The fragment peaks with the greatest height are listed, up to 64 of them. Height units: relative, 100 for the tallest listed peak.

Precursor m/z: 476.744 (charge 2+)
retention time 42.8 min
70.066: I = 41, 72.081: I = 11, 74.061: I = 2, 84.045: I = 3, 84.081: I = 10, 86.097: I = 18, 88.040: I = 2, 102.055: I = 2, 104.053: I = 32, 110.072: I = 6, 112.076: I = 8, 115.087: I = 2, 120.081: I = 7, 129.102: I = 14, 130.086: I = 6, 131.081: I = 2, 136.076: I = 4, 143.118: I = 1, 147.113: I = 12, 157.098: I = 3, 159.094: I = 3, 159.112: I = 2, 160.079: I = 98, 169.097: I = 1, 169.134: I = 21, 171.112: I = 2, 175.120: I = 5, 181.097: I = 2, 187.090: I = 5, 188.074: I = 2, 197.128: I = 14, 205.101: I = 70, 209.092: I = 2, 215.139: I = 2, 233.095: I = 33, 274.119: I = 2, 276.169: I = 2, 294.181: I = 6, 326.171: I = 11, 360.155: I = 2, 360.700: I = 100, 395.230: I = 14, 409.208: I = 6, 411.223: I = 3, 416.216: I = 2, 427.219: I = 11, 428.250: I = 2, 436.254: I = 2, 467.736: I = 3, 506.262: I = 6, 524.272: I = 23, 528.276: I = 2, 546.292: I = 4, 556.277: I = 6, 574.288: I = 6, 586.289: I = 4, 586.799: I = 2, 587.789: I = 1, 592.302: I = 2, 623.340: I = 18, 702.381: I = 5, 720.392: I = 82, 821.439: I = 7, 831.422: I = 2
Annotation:
y1 +K	147.11
y2 +F	294.18
y3 +T	395.23
y4 +E	524.27
y5 +V	623.34
y6 +P	720.39
y6(2+)	360.70
y7 +T	821.44
y7(2+)	411.22
b2 +MT	233.10
y1-H2O	129.10
y1-NH3	130.09
y2-H2O	276.17
y4-H2O	506.26
y6-H2O	702.38
a2	205.10
p-H2O(2+)	467.74
internal PV-CO	169.13
internal PV	197.13
internal PVE	326.17
internal TPVE	427.22
internal PVETF	574.29
immonium P	70.07
immonium V	72.08
immonium T	74.06
immonium E-H2O	84.05
immonium K-NH3	84.08
immonium E	102.06
immonium M	104.05
immonium F	120.08
ID: MTPVETFK
Chance of being right: 0.99
Other contenders: none close
Formula: C43H69N9O13S
Theoretical neutral mass: 951.4736 Da
Share of listed intensity explained: 74%
Bonds covered: 7 of 7
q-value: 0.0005
Source protein: UDP-N-acetylmuramoylalanine--D-glutamate ligase (murD, A0ABX6EP50)
Protein positions: 1-8
Measured neutral mass: 951.473 Da
Order taken from the database: none

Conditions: In terms of species, the sample is from Methylocystis hydrogenophila. Experimental condition: strain: SC2; material: cells. The proteins were cleaved with trypsin. Spectra were acquired on Q Exactive.